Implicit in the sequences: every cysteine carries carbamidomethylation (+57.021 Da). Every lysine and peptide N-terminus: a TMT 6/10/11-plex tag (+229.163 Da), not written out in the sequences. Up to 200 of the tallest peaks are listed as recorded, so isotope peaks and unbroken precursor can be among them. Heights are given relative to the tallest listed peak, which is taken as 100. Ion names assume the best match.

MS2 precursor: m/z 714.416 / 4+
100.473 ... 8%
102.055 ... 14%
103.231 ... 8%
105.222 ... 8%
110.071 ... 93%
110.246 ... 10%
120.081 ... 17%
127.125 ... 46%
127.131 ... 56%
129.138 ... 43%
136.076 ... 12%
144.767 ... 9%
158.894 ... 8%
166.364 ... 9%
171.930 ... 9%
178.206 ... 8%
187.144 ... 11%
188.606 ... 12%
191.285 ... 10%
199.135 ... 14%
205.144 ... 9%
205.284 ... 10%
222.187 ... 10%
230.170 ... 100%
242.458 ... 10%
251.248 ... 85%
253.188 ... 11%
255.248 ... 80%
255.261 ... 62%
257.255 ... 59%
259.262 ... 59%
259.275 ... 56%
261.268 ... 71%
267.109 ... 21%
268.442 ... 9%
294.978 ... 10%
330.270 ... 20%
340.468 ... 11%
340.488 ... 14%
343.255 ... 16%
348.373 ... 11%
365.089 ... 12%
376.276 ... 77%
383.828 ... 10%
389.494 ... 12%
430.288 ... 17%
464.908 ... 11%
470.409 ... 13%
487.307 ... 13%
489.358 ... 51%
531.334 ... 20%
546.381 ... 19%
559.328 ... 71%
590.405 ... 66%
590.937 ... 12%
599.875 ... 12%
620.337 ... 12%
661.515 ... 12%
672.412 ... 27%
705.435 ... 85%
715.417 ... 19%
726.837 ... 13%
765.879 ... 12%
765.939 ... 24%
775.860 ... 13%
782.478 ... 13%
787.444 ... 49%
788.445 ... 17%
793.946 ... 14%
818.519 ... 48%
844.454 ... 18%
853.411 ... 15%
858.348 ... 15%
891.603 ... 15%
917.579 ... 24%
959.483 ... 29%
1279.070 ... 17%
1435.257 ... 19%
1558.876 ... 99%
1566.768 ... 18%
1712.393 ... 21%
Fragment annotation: 376.276 y1 +K | 489.358 y2 +L | 590.405 y3 +T | 705.435 y4 +D | 818.519 y5 +I | 917.579 y6 +V | 343.255 b1 +I | 430.288 b2 +S | 559.328 b3 +E | 672.412 b4 +L | 787.444 b5 +N[Deamidated] | 844.454 b6 +G | 959.483 b7 +D | 1558.876 b10 +LKE | 531.334 a3 | 715.417 internal DLKE | 102.055 E immonium | 110.071 H immonium | 230.170 whole tag | 127.125 tag reporter | 127.131 tag reporter | 129.138 tag reporter | 788.445 b5 isotope
What it could be: {"ISELN[Deamidated]GDLKEHEIVIDTLK": "99%"}
Modifications: deamidation on N5
Calculated mass: 2853.6308 Da
Matched intensity: 49%
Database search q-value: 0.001
Species: Mytilus galloprovincialis
Order not shown by the fragments: L8-E10, H11-I13

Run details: Taxonomy: Mytilus galloprovincialis. Experimental condition: material: oocytes; multiplexed conditions: seawater control, DMSO 1.5 M, ethylene glycol 1.5 M, each cryoprotectant with flash freezing or monitored slow freezing; fraction: 4. The protease here was trypsin. The spectra were recorded on LTQ Orbitrap Elite.